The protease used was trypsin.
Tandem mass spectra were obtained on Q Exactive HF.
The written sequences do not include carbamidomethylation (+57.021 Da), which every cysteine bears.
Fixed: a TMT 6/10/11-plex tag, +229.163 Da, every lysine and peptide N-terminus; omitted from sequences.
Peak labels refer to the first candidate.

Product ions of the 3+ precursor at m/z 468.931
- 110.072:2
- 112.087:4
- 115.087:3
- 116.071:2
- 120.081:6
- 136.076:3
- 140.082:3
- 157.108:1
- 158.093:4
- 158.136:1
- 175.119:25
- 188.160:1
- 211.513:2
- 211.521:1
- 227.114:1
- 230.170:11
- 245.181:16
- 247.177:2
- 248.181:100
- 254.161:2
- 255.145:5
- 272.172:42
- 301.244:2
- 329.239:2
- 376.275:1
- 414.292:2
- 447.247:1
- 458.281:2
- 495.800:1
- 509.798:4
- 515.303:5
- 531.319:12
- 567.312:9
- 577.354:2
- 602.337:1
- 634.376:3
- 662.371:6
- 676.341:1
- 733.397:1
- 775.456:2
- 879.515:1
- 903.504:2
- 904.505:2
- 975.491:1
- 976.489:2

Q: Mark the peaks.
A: y(1) +R at 175.12; y(2) +P at 272.17; b(1) +V at 329.24; b(2) +E at 458.28; b(3) +G at 515.30; b(4) +F at 662.37; b(5) +L at 775.46; b(7)²⁺ +SR at 509.80; b(8)²⁺ +D at 567.31; y(1)-H2O at 157.11; y(1)-NH3 at 158.09; y(2)-H2O at 254.16; y(2)-NH3 at 255.15; a(1) at 301.24; a(4) at 634.38; Imm-R-NH3 at 112.09; Imm-F at 120.08; cleaved tag at 230.17

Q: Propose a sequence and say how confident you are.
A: VEGFLSRDPR
Reliability: 0.99

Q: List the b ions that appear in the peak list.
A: b1, b2, b3, b4, b5, b7 and b8.

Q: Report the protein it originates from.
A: Small ribosomal subunit protein uS9 (rpsI, Q31L34), residues 105 to 114.

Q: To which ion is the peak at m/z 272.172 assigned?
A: The m/z 272.172 peak is y(2), meaning the last 2 residues (PR), charge 1+.

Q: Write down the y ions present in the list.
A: y1 and y2.